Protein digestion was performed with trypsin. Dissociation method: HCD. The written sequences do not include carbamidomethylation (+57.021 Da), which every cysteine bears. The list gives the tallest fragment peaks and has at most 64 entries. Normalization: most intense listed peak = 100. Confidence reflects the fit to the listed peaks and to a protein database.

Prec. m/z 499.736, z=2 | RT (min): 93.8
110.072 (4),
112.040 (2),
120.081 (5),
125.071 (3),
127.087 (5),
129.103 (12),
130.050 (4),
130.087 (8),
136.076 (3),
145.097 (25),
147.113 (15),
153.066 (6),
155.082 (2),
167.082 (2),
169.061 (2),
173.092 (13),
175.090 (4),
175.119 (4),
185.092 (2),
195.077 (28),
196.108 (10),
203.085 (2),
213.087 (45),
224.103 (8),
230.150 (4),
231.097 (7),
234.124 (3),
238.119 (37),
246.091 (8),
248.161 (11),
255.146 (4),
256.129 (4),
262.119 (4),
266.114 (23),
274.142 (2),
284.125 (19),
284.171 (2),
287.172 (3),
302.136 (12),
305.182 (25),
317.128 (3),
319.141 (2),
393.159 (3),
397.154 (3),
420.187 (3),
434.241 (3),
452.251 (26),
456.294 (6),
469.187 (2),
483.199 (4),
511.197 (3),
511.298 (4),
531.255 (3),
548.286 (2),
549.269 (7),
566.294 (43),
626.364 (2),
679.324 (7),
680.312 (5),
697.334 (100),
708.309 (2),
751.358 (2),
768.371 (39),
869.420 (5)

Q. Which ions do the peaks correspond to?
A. 120.081 is immonium F; 129.103 is y1-H2O; 130.050 is b1; 130.087 is y1-NH3; 145.097 is internal-TA-CO; 147.113 is y1; 155.082 is internal-TA-H2O; 173.092 is internal-TA; 175.090 is internal-AM-CO; 203.085 is internal-AM; 213.087 is b2-H2O; 230.150 is y2-H2O; 231.097 is b2; 234.124 is internal-NF-CO; 246.091 is internal-MN; 248.161 is y2; 262.119 is internal-NF; 274.142 is a3; 284.125 is b3-H2O; 287.172 is y3-H2O; 302.136 is b3; 305.182 is y3; 317.128 is internal-AMN; 319.141 is internal-NFG; 393.159 is internal-MNF; 420.187 is internal-NFGT; 434.241 is y4-H2O; 452.251 is y4; 548.286 is y5-H2O; 549.269 is y5-NH3; 566.294 is y5; 679.324 is y6-H2O; 680.312 is y6-NH3; 697.334 is y6; 768.371 is y7; 869.420 is y8

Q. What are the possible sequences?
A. (ac)-STAMNFGTK
Match confidence: 0.99

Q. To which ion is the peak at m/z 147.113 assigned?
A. m/z 147.113 is due to y1, that is, the last residue (K), charge 1+.

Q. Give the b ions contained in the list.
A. b1, b2 and b3.

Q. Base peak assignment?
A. At m/z 697.334: y6, corresponding to the last 6 residues (MNFGTK), charge 1+.

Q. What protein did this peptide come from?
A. Cytochrome c oxidase assembly protein COX19 (COX19, Q49B96), residues 2 to 10.